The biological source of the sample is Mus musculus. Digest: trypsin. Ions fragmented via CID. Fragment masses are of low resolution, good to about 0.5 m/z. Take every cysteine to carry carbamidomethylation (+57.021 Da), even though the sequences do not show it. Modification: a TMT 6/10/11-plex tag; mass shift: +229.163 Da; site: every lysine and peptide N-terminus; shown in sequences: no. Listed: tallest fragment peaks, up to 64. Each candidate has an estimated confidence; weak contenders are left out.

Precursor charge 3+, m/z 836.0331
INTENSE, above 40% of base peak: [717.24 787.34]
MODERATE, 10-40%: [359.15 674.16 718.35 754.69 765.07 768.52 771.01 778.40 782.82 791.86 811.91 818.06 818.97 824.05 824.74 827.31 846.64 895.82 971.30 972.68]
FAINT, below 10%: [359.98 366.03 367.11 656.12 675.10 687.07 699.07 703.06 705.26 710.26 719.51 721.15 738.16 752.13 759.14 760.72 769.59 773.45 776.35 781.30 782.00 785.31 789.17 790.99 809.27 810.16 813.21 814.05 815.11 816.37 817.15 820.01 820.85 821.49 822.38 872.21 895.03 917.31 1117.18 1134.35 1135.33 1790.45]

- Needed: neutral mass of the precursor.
  Computed: 2505.077 Da. Method: (m/z − 1.00728) × 3.

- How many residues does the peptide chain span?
  Peptide length = 17 residues.

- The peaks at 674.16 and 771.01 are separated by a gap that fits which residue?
  Taking the difference yields 96.85, in agreement with proline (P), residue mass 97.05.

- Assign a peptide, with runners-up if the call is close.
  EGEEPTVYS[+79.9663]DDEEPKDE 95%

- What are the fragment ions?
  359.15: b1, 656.12: b4-H2O, 674.16: b4, 675.10: b4 13C, 717.24: y4, 759.14: y10-H2O 2+, 768.52: y10 2+ or y11-H3PO4 2+, 771.01: b5, 782.00: b12-H3PO4 2+, 818.06: y11 2+, 846.64: b13-H3PO4 2+ or y5, 872.21: b6, 895.82: b13 2+, 917.31: y13 2+, 971.30: b7, 972.68: y14-H2O 2+ or y14-NH3 2+, 1134.35: b8

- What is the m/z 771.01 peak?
  The peak at m/z 771.01 is the ion b5, which here means the first 5 residues (EGEEP), charge 1+.

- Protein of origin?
  Membrane-associated progesterone receptor component 1 (Pgrmc1, O55022), residues 173 to 189.

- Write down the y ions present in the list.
  y4, y11 and y13.